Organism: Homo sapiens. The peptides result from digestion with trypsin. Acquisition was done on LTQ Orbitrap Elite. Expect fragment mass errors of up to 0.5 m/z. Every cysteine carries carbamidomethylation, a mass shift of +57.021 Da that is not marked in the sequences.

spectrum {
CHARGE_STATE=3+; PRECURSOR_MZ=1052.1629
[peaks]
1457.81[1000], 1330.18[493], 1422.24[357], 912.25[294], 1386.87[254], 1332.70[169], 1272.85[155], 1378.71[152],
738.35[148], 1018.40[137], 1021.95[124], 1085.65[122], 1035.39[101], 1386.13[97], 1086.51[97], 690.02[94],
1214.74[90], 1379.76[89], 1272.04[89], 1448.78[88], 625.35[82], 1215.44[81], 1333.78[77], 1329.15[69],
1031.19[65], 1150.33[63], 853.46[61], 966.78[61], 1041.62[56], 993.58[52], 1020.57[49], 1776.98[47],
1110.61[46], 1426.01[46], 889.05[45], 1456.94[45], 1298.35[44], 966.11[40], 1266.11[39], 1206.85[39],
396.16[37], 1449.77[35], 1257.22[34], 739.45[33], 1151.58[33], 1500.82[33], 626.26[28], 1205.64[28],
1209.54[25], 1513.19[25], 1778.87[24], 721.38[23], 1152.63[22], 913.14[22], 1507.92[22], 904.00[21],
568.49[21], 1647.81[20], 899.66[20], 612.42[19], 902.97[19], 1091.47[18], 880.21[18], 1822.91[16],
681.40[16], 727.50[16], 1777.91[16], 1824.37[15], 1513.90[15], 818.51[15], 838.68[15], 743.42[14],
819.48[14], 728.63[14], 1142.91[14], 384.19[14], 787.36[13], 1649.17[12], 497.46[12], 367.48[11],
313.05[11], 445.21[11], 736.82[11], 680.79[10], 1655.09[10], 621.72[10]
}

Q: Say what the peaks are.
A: 396.16 = y4 | 568.49 = y6 | 625.35 = y7 | 738.35 = y8 | 853.46 = y9 | 1110.61 = y12 | 1378.71 = y15 | 690.02 = y15++ | 1507.92 = y16 | 1822.91 = y19 | 912.25 = y19++ | 1021.95 = y21++ | 1150.33 = y24++ | 1214.74 = y25++ | 1272.04 = y26++ | 1386.13 = y28++ | 1332.70 = b13 | 1500.82 = b15 | 1647.81 = b16 | 1776.98 = b17 | 889.05 = b17++ | 1151.58 = b23++ | 721.38 = y8-NH3 | 1035.39 = y11-H2O | 1205.64 = y25-H2O++ | 1085.65 = y23++ or a11 | 626.26 = y7 isotope | 739.45 = y8 isotope | 1333.78 = b13 isotope | 1379.76 = y15 isotope | 1777.91 = b17 isotope

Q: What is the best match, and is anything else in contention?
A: LQAALDDEEAGGR(+6)PAM(ox)EPGNGSLDLGGDSAGR(+6)
Estimated confidence: 0.99